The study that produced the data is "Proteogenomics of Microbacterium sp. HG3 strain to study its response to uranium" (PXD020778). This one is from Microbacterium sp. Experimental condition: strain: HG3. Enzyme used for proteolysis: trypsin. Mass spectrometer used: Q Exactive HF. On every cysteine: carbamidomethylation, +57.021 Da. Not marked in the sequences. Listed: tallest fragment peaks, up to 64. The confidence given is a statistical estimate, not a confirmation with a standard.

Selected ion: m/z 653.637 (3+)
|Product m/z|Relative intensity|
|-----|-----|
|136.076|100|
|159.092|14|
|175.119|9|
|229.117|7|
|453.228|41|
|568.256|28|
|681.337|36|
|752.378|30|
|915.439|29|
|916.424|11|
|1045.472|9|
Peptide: LDGTGVWDAEYALDFMR
ID confidence: fairly high, 90%
Chemical formula: C88H127N21O28S
Intensity explained: 84%
Residues the ladder does not order: L1-D2, G3-Y11, F15-M16
Peak assignments:
136.076: imm Y
159.092: imm W
175.119: y1
229.117: b2
453.228: y3
568.256: y4
681.337: y5
752.378: y6